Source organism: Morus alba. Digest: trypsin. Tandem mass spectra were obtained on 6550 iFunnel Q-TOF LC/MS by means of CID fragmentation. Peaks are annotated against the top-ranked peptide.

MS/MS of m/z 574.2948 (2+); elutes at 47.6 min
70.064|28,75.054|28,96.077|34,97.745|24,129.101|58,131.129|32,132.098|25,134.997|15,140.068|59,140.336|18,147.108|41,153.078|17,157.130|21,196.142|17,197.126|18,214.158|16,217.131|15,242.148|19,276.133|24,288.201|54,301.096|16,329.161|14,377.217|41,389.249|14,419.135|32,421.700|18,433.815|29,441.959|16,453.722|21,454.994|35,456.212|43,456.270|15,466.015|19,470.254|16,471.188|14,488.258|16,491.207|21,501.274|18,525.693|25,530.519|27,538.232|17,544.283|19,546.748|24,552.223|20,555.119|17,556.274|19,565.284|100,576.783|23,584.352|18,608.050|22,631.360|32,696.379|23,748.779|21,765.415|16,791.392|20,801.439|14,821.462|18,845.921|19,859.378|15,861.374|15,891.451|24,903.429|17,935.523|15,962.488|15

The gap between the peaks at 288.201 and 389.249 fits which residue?
The spacing of 101.048 matches threonine (T), whose residue mass is 101.048.

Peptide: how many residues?
9 residues.

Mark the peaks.
a2 (214.158), b2 (242.148), y2 (288.201), y3 (389.249), y7++ (453.722), p-H2O++ (565.284), y6 (791.392)

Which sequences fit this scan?
QLDC[+57.0215]ELTLR (fairly high)

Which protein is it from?
Biotin carboxyl carrier protein of acetyl-CoA carboxylase (L484_021010, W9R4P6, Morus notabilis), residues 130 to 138.

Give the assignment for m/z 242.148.
The peak at m/z 242.148 is the ion b2, which here means the first 2 residues (QL), charge 1+.

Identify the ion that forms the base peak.
For m/z 565.284, the assignment is p-H2O++: the whole peptide after loss of water.

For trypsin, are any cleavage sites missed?
No site was missed.